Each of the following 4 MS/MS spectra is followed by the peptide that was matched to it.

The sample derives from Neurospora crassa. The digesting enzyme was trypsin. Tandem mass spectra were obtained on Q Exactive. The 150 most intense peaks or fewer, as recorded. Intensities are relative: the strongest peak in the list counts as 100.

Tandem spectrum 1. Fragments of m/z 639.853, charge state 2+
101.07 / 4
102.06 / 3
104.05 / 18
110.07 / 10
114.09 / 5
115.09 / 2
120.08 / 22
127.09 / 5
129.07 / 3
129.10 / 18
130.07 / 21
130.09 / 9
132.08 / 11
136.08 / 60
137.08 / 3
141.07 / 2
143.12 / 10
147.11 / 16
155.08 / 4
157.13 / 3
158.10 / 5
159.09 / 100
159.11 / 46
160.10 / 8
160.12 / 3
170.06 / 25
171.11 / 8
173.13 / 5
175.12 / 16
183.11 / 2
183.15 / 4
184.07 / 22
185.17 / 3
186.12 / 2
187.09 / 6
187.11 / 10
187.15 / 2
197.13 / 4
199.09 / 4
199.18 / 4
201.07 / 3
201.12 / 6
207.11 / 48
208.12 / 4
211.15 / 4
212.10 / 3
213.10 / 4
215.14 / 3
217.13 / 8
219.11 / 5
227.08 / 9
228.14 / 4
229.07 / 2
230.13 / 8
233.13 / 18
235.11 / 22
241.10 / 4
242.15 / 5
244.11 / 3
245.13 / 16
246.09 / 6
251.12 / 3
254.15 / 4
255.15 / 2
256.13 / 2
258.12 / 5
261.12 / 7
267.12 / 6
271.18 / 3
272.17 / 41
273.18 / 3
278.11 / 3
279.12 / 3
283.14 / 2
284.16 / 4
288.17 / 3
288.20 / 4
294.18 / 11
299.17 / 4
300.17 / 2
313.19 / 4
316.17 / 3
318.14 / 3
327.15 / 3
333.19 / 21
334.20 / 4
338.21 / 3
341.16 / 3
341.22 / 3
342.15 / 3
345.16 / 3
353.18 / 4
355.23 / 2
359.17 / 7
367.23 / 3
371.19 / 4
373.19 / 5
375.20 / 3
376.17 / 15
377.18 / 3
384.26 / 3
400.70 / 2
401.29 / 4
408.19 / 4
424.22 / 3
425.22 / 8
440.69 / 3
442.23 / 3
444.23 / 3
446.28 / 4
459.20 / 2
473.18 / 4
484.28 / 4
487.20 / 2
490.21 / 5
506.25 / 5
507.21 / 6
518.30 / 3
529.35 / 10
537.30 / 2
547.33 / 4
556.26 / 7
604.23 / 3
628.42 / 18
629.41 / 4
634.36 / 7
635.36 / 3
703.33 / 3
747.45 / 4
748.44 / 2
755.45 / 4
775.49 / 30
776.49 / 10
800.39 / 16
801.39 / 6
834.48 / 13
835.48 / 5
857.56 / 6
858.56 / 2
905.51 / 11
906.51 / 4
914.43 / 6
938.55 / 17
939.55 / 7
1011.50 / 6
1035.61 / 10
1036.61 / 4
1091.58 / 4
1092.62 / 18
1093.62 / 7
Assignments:
ion	m/z
Imm-W	159.09
Imm-Y	136.08
y_6	775.49
Imm-F	120.08
y_5	628.42
y_9	1092.62
y_7	938.55
y_1	175.12
y_6 M+1	776.49
y_4	529.35
y_8	1035.61
Imm-W M+1	160.10
y_9 M+1	1093.62
y_7 M+1	939.55
internal PYF	408.19
y_3	401.29
y_2	288.20
y_8 M+1	1036.61
Imm-Q	101.07
y_5 M+1	629.41
y_2-NH3	271.18
b_2	244.11
Imm-Y M+1	137.08
y_3-NH3	384.26
internal VQL	341.22
b_3	341.16
y_8 2+	518.30
internal GPY	318.14
internal FVQ	375.20
internal QLL	355.23
Candidate: WGPYFVQLLR (near certain, 99%)
Matched intensity: 32%
Backbone bonds with an ion: 9 of 9
Protein's organism: Neurospora crassa
Stretches of unproven order: none

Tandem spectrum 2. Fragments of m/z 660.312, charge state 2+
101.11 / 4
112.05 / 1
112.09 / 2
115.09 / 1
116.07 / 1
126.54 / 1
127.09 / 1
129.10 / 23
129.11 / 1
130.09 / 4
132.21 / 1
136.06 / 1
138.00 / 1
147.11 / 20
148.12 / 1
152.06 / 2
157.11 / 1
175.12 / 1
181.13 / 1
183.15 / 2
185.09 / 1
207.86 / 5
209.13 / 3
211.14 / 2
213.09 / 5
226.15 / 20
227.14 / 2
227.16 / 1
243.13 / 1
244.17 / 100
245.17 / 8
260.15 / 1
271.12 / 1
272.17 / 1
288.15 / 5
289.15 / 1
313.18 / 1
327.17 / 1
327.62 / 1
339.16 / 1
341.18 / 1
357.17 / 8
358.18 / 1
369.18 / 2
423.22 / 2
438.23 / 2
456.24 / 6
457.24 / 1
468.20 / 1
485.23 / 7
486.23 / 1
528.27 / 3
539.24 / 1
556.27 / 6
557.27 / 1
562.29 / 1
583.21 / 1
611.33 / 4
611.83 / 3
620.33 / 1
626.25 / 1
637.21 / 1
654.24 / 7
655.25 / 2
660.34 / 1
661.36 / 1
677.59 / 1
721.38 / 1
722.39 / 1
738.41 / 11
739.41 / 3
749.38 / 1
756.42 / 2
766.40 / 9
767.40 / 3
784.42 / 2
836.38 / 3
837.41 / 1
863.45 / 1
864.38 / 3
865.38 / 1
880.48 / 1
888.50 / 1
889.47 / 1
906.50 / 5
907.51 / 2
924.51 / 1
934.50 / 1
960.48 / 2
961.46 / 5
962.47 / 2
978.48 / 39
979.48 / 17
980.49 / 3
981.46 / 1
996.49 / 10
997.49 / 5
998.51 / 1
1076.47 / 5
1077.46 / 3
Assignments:
ion	m/z
y_2	244.17
b_9-H3PO4	978.48
y_1-H2O	129.10
y_2-H2O	226.15
y_1	147.11
b_9-H3PO4 M+1	979.48
b_7-H3PO4	766.40
y_2 M+1	245.17
b_3-H3PO4	357.17
b_5	654.24
b_4-H3PO4	485.23
b_5-H3PO4	556.27
y_4	456.24
b_9	1076.47
internal PD	213.09
b_2	288.15
p-H3PO4 2+	611.33
y_1-NH3	130.09
Imm-K	101.11
b_7-H3PO4 M+1	767.40
b_9-H3PO4 M+2	980.49
b_7	864.38
p-H3PO4 2+ M+1	611.83
y_2-NH3	227.14
internal PLPD	423.22
internal PL	211.14
b_5 M+1	655.25
internal PL-CO	183.15
y_4-H2O	438.23
Imm-R-NH3	112.09
a_1	129.11
y_9-H3PO4	934.50
a_2	260.15
b_4-H3PO4 M+1	486.23
b_4	583.21
a_5	626.25
b_5-H3PO4 M+1	557.27
b_7 M+1	865.38
y_2-H2O M+1	227.16
b_8-H3PO4	863.45
b_3-H3PO4 M+1	358.18
y_1 M+1	148.12
b_6-H3PO4 2+	327.17
b_2-NH3	271.12
y_3-H2O	341.18
internal PD-CO	185.09
b_2 M+1	289.15
b_5 2+	327.62
Candidate: RMS(ph)QAPLPDPK (near certain, 99%)
Matched intensity: 79%
Backbone bonds with an ion: 6 of 10
Protein's organism: Neurospora crassa
Stretches of unproven order: R1-M2, S3-Q4, P6-L7, P8-D9

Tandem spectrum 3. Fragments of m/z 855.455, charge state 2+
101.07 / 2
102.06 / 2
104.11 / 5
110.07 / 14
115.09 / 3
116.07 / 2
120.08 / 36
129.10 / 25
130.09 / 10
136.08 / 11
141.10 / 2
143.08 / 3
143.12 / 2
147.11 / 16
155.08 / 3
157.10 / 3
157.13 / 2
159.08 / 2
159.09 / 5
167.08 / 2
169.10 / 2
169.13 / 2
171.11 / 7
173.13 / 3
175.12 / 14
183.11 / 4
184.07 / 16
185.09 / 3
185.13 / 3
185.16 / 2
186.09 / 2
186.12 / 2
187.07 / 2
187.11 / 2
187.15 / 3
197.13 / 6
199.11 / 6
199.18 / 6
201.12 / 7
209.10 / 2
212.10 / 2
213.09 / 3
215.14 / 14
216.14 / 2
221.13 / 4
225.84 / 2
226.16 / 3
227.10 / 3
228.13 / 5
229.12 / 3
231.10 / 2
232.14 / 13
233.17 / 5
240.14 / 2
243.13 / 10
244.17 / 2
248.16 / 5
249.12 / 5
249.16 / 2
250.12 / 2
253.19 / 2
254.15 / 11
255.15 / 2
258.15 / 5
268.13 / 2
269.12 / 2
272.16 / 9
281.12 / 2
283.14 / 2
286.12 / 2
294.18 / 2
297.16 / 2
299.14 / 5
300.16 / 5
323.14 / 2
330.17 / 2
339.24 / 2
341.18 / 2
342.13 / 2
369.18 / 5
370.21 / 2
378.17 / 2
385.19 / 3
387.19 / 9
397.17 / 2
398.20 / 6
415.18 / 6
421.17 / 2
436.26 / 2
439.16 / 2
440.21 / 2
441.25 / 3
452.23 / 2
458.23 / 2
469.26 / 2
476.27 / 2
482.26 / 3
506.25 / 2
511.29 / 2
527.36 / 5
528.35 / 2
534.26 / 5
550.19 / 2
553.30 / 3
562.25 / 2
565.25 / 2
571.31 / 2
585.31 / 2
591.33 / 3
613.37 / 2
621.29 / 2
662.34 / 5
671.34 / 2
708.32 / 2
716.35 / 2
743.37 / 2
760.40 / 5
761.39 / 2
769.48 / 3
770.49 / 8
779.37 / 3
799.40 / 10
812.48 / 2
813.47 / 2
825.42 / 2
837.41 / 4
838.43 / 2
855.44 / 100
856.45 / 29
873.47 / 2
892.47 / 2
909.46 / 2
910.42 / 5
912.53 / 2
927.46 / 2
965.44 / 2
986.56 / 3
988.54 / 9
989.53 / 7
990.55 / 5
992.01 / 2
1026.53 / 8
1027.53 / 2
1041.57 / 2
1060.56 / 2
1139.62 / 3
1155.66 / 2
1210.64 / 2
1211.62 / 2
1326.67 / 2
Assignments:
ion	m/z
y_1-H2O	129.10
y_1	147.11
Imm-H	110.07
b_3-H2O	254.15
y_1-NH3	130.09
y_7	799.40
internal GTLD	387.19
b_3	272.16
y_9	1026.53
b_2	171.11
internal ADDL	415.18
y_8-NH3	910.42
internal LDA	300.16
y_2	248.16
y_6	662.34
b_5-H2O	482.26
b_6-H2O	553.30
y_10	1139.62
y_4	476.27
b_6	571.31
y_8	927.46
Imm-Q	101.07
a_3	244.17
y_11	1210.64
y_2 M+1	249.16
a_2	143.12
y_8-H2O	909.46
b_3-H2O M+1	255.15
internal HADD	439.16
internal TLD	330.17
Candidate: IGTLDALVQHADDLTK (very likely, 95%); or IGTDLALVQHADDLTK (long shot, 5%)
Matched intensity: 24%
Backbone bonds with an ion: 11 of 15
Protein's organism: Neurospora crassa
Stretches of unproven order: I1-G2, L4-D5, A11-D12, D13-L14

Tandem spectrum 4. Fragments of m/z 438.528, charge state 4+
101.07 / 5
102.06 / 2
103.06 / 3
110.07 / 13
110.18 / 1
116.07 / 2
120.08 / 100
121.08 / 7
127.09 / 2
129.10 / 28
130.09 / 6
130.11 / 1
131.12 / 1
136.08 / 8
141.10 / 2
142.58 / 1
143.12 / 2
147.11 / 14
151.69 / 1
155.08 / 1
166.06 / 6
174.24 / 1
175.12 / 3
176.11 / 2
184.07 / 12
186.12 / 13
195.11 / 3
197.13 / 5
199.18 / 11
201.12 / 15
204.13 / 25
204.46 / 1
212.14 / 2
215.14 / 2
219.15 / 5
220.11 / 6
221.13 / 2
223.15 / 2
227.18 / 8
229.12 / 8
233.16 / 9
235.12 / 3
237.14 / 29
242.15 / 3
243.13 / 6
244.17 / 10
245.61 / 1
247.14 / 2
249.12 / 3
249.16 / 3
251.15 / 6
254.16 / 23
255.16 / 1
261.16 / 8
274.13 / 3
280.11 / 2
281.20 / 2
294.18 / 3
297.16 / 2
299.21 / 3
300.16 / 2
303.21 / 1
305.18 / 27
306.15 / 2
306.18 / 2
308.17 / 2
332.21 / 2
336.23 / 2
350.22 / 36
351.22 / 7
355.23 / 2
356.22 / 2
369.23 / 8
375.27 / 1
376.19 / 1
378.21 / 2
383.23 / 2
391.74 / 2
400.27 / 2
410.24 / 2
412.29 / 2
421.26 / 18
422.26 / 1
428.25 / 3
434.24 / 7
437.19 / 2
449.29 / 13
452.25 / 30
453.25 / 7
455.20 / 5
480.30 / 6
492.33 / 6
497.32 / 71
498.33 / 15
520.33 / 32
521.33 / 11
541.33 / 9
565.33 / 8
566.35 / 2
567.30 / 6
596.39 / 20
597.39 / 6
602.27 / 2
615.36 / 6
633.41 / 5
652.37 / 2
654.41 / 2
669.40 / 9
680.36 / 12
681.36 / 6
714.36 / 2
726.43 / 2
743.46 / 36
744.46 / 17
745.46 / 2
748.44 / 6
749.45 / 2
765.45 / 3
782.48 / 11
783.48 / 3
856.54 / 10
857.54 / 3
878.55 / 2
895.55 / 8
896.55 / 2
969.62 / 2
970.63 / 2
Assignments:
ion	m/z
Imm-F	120.08
y_4	497.32
y_6	743.46
y_1-H2O	129.10
y_5	596.39
y_6 M+1	744.46
y_4 M+1	498.33
y_1	147.11
b_7	782.48
y_7	856.54
y_2	244.17
b_5	541.33
b_8	895.55
Imm-F M+1	121.08
y_1-NH3	130.09
y_4-NH3	480.30
Imm-Q	101.07
b_7 M+1	783.48
y_7 M+1	857.54
y_4 2+	249.16
b_7-NH3	765.45
internal GKLE	428.25
b_3	299.21
b_7 2+	391.74
y_6 M+2	745.46
b_6	654.41
b_8 M+1	896.55
b_3-H2O	281.20
internal LQL	355.23
y_3	400.27
y_6-NH3	726.43
b_4	412.29
internal LEL	356.22
y_8 M+1	970.63
Imm-E	102.06
b_3-H2O 2+	141.10
a_2	143.12
y_8	969.62
y_1-H2O M+1	130.11
Candidate: IGKLELQLLFVPRPK (near certain, 99%)
Matched intensity: 42%
Backbone bonds with an ion: 12 of 14
Protein's organism: Neurospora crassa
Stretches of unproven order: I1-K3